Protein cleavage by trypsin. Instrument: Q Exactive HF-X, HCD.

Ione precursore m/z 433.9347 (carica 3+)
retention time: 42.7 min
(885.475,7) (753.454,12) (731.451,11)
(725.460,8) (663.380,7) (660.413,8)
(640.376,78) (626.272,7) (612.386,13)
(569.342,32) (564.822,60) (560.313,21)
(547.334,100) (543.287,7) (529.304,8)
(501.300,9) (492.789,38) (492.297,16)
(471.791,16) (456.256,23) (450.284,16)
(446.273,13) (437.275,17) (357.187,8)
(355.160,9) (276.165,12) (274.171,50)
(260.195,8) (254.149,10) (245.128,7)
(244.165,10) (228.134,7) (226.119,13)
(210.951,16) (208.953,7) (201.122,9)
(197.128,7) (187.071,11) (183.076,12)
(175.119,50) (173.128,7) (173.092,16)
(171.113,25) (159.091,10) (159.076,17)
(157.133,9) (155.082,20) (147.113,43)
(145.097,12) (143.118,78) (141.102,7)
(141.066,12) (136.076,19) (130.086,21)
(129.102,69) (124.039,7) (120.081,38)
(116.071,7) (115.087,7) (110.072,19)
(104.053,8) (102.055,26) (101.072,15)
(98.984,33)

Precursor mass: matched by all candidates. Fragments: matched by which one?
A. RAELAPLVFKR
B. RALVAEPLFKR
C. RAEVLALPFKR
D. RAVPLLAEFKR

Best fit: C
Count of matched b and y ions: 3 for A, 4 for B, 11 for C and 2 for D.

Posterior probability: 0.99
What each peak is:
imm(E)	102.055
imm(F)	120.081
y1	175.119
y4²⁺	274.171
b5-H2O²⁺	276.165
b3	357.187
y3	450.284
b4	456.256
y4	547.334
b5	569.342
b6	640.376
y5	660.413
y6	731.451
b7	753.454